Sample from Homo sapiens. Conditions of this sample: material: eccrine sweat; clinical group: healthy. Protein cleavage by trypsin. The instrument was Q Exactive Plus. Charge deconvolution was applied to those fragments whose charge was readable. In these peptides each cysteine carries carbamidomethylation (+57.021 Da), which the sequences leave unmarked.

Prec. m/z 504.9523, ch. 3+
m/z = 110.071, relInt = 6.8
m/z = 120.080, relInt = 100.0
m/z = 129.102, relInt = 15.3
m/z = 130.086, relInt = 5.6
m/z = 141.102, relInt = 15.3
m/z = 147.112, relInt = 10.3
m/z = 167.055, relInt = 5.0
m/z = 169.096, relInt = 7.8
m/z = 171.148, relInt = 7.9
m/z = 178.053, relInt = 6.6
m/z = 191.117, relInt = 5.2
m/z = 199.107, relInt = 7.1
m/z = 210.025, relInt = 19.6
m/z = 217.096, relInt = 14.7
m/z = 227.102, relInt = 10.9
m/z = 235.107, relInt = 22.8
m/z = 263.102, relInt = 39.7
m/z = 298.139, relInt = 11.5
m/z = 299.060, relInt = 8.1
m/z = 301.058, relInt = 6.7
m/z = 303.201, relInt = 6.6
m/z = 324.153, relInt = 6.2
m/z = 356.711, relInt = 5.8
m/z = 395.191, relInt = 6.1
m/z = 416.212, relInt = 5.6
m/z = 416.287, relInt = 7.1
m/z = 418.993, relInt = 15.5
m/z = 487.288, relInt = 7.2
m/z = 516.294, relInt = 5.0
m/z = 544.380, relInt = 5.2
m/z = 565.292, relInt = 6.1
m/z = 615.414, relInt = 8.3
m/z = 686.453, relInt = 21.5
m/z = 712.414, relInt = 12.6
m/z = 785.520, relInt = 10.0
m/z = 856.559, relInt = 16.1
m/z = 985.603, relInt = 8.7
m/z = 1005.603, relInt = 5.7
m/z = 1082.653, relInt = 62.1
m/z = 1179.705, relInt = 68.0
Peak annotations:
147.112: y1
303.201: y3
416.287: y4
544.380: y5
615.414: y6
686.453: y7
785.520: y8
856.559: y9
985.603: y10
1082.653: y11
1179.705: y12
263.102: b2
129.102: y1-H2O
130.086: y1-NH3
235.107: a2
141.102: internal AP-CO
169.096: internal AP
199.107: internal PE-CO
227.102: internal PE
298.139: internal PEA
324.153: internal PPE
395.191: internal APPE
565.292: internal PPEAVA
120.080: immonium F
Peptide: FDAPPEAVAAKLGVK
Estimated confidence: confident
Competing matches: none
Modified residues: none; Elemental formula: C70H113N17O20; Theoretical neutral mass: 1511.8348 Da; Error: +0.2 ppm; Matched intensity: 78%; Cleavages seen: 12 of 14; Protein match: Secretoglobin family 1D member 2 (SCGB1D2, O95969); Position in protein: 49-63; Taxon: Homo sapiens; Observed mass: 1511.835 Da; Residues whose order the peaks leave open: F1-D2, G13-V14